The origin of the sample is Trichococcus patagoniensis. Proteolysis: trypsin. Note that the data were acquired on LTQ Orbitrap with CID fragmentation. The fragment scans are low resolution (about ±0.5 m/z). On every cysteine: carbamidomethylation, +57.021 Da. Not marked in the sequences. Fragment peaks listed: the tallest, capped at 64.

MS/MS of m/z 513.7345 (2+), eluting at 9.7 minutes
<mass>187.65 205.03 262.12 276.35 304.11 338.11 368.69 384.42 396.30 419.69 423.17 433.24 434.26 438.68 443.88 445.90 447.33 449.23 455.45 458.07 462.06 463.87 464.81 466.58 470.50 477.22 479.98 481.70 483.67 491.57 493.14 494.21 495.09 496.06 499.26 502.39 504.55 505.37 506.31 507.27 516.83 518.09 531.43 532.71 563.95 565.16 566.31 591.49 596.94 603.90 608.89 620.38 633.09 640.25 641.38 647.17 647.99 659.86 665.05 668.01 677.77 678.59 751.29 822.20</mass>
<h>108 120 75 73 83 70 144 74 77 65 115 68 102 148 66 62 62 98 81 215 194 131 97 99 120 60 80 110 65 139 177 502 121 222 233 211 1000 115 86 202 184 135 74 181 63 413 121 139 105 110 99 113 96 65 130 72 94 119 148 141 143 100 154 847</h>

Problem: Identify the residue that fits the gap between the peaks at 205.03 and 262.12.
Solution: The two peaks differ by 57.09; this matches glycine (G), residue mass 57.02.

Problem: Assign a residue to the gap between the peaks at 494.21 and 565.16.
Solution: Gap of 70.95 observed, consistent with residue mass 71.04 for alanine (A).

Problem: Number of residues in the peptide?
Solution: 10 residues.

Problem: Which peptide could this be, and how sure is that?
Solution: GM[Oxidation]GSLAAM[Oxidation]EK
Confidence: confident, 99%

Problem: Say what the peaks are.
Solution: 205.03 = b2, 262.12 = b3, 423.17 = y3, 462.06 = b5, 477.22 = y4-NH3, 494.21 = y4, 495.09 = y4 iso1, 504.55 = p-H2O(2+), 565.16 = y5, 566.31 = y5 iso1, 751.29 = b8, 822.20 = y8

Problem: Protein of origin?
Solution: Inosine-5'-monophosphate dehydrogenase (guaB, A0A2T5IIF9), residues 392 to 401.

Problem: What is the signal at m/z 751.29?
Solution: It is b8 at m/z 751.29: the first 8 residues (GMGSLAAM), charge 1+.

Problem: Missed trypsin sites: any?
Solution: Count: 0.